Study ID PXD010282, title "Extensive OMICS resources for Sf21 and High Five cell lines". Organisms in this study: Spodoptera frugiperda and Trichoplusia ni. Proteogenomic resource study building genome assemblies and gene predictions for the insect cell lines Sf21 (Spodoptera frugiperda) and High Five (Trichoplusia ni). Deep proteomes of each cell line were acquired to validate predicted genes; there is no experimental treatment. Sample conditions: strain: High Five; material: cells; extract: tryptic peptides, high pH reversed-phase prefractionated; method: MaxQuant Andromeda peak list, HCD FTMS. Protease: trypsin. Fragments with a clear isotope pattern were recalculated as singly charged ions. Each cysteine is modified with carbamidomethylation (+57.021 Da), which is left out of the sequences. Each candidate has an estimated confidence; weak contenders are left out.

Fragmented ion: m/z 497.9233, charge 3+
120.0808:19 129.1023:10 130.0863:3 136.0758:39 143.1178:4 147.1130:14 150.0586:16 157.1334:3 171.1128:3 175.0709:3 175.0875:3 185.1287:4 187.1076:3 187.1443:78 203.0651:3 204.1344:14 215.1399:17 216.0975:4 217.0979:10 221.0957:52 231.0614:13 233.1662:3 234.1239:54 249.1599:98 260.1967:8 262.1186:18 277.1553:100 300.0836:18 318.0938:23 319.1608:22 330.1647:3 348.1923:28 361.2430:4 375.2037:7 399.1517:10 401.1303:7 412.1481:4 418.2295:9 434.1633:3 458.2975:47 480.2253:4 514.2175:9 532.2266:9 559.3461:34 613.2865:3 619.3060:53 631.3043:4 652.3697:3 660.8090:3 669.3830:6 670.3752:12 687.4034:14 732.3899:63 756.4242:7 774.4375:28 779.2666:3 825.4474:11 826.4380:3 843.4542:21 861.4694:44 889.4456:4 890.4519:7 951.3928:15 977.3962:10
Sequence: TIDDSVSSQTPTLK
Estimated confidence: secure
PTMs: none | Elemental formula: C62H106N16O26 | Precursor error: +1.1 ppm | Bond coverage: 11 of 13 | Taxon: Trichoplusia ni | Observed mass: 1490.748 Da | Stretches of unproven order: T1-I2, D4-S5
What each peak is: 129.1023 y1-H2O; 130.0863 y1-NH3; 147.1130 y1; 187.1443 a2; 215.1399 b2; 260.1967 y2; 300.0836 internal DDS-H2O; 318.0938 internal DDS; 330.1647 b3; 361.2430 y3; 458.2975 y4; 514.2175 b5-H2O; 532.2266 b5; 559.3461 y5; 613.2865 b6-H2O; 670.3752 y6-NH3; 687.4034 y6; 756.4242 y7-H2O; 774.4375 y7; 843.4542 y8-H2O; 861.4694 y8